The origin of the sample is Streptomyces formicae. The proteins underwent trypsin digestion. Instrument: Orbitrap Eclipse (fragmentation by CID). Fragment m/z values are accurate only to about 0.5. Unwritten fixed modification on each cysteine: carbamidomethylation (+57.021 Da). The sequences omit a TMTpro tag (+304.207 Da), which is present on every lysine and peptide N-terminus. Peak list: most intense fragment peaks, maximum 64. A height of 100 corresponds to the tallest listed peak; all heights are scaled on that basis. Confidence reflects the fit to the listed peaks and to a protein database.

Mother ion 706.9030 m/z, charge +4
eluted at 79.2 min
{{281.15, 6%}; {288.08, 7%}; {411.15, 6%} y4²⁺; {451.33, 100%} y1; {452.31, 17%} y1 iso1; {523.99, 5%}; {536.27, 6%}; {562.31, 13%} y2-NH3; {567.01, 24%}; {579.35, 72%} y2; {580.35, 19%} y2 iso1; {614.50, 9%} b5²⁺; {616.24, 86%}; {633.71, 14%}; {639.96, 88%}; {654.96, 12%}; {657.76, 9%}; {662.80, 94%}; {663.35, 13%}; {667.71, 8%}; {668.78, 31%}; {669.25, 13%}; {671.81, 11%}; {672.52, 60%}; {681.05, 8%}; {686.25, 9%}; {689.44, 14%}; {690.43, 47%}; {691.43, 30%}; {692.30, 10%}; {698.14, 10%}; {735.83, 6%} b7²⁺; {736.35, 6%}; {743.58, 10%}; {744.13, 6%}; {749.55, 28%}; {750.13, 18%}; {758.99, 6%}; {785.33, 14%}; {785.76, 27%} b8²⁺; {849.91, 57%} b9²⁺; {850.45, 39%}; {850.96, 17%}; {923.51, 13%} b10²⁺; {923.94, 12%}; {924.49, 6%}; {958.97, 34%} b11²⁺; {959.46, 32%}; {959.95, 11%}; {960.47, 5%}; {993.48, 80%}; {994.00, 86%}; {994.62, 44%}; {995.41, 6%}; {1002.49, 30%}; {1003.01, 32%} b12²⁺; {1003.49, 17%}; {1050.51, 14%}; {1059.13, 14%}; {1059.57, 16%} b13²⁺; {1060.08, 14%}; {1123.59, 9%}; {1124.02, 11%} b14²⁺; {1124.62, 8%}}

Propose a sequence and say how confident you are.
{"IKVDYENVEFASIEQK": "confident"}

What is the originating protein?
Maltose/maltodextrin ABC transporter, substrate binding periplasmic protein MalE (KY5_2223, A0A291Q685), residues 72 to 87.

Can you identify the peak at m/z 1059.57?
The annotation at m/z 1059.57 is b13²⁺, which stands for the first 13 residues (IKVDYENVEFASI), charge 2+.

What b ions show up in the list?
b5, b7, b8, b9, b10, b11, b12, b13 and b14.

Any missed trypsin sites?
1 left uncut: after K2.